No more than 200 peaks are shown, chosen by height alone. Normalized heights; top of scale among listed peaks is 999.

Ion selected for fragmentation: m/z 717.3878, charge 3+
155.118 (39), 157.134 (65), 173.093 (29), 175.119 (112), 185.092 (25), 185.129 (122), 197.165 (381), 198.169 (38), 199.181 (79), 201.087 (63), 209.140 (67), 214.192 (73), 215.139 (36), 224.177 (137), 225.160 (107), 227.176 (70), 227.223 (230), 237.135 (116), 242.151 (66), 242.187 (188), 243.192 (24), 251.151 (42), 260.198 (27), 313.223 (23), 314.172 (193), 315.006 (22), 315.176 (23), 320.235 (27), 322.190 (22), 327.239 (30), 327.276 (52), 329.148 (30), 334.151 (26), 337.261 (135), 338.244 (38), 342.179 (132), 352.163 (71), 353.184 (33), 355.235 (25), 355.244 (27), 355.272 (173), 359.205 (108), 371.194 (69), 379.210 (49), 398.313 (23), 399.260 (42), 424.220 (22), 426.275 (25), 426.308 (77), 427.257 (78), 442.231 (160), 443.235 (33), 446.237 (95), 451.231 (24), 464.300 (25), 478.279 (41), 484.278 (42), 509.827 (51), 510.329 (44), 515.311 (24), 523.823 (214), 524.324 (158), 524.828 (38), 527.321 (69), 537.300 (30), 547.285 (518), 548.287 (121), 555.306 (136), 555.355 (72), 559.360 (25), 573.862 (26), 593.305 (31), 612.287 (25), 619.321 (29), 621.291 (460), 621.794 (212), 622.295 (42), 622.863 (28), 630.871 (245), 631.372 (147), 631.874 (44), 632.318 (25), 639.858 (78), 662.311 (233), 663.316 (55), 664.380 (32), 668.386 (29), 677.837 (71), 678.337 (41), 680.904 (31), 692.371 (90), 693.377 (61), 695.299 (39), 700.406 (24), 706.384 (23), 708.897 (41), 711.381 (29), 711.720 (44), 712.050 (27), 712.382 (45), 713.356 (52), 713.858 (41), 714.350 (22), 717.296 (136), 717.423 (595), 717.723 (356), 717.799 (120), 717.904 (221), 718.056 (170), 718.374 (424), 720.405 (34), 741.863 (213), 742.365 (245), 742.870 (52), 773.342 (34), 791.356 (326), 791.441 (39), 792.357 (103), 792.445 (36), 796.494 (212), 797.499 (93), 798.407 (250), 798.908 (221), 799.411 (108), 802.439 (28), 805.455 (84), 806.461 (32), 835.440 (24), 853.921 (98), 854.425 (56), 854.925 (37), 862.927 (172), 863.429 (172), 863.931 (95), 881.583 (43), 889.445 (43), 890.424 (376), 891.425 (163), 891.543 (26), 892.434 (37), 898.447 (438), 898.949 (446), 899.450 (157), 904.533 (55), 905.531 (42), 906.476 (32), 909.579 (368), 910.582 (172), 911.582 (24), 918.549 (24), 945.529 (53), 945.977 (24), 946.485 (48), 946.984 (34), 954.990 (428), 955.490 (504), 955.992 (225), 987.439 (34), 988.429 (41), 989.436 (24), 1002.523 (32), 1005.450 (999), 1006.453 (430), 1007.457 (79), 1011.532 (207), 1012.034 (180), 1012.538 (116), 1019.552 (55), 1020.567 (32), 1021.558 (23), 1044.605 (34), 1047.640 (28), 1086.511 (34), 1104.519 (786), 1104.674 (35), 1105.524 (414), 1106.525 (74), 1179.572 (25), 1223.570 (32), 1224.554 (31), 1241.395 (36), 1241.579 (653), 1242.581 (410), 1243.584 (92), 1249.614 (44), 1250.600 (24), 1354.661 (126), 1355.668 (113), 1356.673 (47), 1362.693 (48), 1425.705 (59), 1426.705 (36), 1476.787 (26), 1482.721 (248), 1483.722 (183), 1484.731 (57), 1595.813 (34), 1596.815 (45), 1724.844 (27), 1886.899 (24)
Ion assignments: 175.12 [y1], 359.21 [y3], 446.24 [y4], 547.29 [y5], 662.31 [y6], 791.36 [y7], 890.42 [y8], 1005.45 [y9], 1104.52 [y10], 1241.58 [y11], 621.29 [y11++], 1354.66 [y12], 677.84 [y12++], 1425.71 [y13], 713.36 [y13++], 1482.72 [y14], 741.86 [y14++], 1595.81 [y15], 798.41 [y15++], 1724.84 [y16], 862.93 [y16++], 898.45 [y17++], 954.99 [y18++], 1011.53 [y19++], 242.19 [b2], 355.27 [b3], 426.31 [b4], 555.36 [b5], 796.49 [b8], 909.58 [b9], 523.82 [b10++], 630.87 [b12++], 802.44 [b15++], 342.18 [y3-NH3], 773.34 [y7-H2O], 987.44 [y9-H2O], 988.43 [y9-NH3], 1086.51 [y10-H2O], 1223.57 [y11-H2O], 1224.55 [y11-NH3], 612.29 [y11-H2O++], 853.92 [y16-H2O++], 889.45 [y17-H2O++], 945.98 [y18-H2O++], 946.49 [y18-NH3++], 1002.52 [y19-H2O++], 224.18 [b2-H2O], 225.16 [b2-NH3], 337.26 [b3-H2O], 338.24 [b3-NH3], 515.31 [b10-NH3++], 214.19 [a2], 327.28 [a3], 398.31 [a4], 881.58 [a9], 711.38 [p-H2O+++], 711.72 [p-NH3+++], 157.13 [int. IA-CO], 173.09 [int. AE-CO], 185.09 [int. SP], 185.13 [int. IA], 199.18 [int. LI-CO], 201.09 [int. AE], 209.14 [int. HV-CO], 227.18 [int. LI], 237.14 [int. HV], 242.15 [int. IGA], 251.15 [int. IH], 314.17 [int. IAE], 322.19 [int. AIH], 352.16 [int. HVD], 355.24 [int. IGAI], 371.19 [int. AEIG], 379.21 [int. GAIH], 427.26 [int. LIAE], 451.23 [int. HVDV], 243.19 [b2 M+1], 315.18 [int. IAE M+1], 524.32 [b10++ M+1], 524.83 [b10++ M+2], 548.29 [y5 M+1], 621.79 [y11++ M+1], 622.30 [y11++ M+2], 631.37 [b12++ M+1], 631.87 [b12++ M+2], 663.32 [y6 M+1], 678.34 [y12++ M+1], 712.05 [p-NH3+++ M+1], 712.38 [p-NH3+++ M+2], 713.86 [y13++ M+1], 742.37 [y14++ M+1], 742.87 [y14++ M+2], 792.36 [y7 M+1], 797.50 [b8 M+1], 798.91 [y15++ M+1], 799.41 [y15++ M+2], 854.43 [y16-H2O++ M+1], 854.93 [y16-H2O++ M+2], 863.43 [y16++ M+1], 863.93 [y16++ M+2], 891.43 [y8 M+1], 892.43 [y8 M+2], 898.95 [y17++ M+1], 899.45 [y17++ M+2], 910.58 [b9 M+1], 911.58 [b9 M+2], 946.98 [y18-NH3++ M+1], 955.49 [y18++ M+1], 955.99 [y18++ M+2], 989.44 [y9-NH3 M+1], 1006.45 [y9 M+1], 1007.46 [y9 M+2], 1012.03 [y19++ M+1], 1012.54 [y19++ M+2], 1105.52 [y10 M+1], 1106.53 [y10 M+2], 1242.58 [y11 M+1], 1243.58 [y11 M+2], 1355.67 [y12 M+1], 1356.67 [y12 M+2], 1426.71 [y13 M+1], 1483.72 [y14 M+1], 1484.73 [y14 M+2], 1596.82 [y15 M+1]
Possible peptides:
1. KLIAEIGAIHVDVEDTSPSR	0.99
PTMs: none
Molecular formula: C93H156N26O32
Theoretical neutral mass: 2149.1379 Da
Precursor error: +1.7 ppm
Bond coverage: 18 of 19
Species: Danio rerio

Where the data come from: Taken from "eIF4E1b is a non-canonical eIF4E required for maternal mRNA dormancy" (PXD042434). The material is from Danio rerio. The proteins were cleaved with trypsin. Fragmentation used: HCD.